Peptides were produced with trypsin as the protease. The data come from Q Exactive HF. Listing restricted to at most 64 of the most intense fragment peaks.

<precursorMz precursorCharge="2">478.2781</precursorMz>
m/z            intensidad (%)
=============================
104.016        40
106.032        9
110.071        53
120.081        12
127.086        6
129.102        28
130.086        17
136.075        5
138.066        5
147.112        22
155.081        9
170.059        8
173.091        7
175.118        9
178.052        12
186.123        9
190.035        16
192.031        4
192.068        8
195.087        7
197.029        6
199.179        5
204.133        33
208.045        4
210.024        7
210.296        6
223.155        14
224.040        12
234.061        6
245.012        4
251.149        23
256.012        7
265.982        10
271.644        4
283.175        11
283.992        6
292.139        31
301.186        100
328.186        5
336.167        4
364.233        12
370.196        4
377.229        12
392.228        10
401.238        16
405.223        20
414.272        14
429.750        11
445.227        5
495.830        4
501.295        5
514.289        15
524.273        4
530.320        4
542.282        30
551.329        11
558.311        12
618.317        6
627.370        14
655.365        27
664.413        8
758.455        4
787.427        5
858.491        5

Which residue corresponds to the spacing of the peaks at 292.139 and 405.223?
The gap comes to 113.084. The residue that fits is leucine or isoleucine (L/I), residue mass 113.084.

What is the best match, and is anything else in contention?
PGHIHLPGK
Chance of being right: 99%

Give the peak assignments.
147.112 = y1+ | 204.133 = y2+ | 301.186 = y3+ | 414.272 = y4+ | 551.329 = y5+ | 664.413 = y6+ | 401.238 = y7++ | 858.491 = y8+ | 429.750 = y8++ | 155.081 = b2+ | 292.139 = b3+ | 405.223 = b4+ | 542.282 = b5+ | 271.644 = b5++ | 655.365 = b6+ | 328.186 = b6++ | 129.102 = y1-H2O+ | 130.086 = y1-NH3+ | 186.123 = y2-H2O+ | 283.175 = y3-H2O+ | 524.273 = b5-H2O+ | 127.086 = a2+ | 377.229 = a4+ | 514.289 = a5+ | 627.370 = a6+ | 195.087 = internal-GH | 223.155 = internal-HI-CO | 251.149 = internal-HI | 364.233 = internal-IHL | 445.227 = internal-GHIH | 501.295 = internal-HIHL | 110.071 = imm. H

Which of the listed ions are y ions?
y1, y2, y3, y4, y5, y6, y7 and y8.

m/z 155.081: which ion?
m/z: 155.081 | Ion: b2+ | Description: the first 2 residues (PG), charge 1+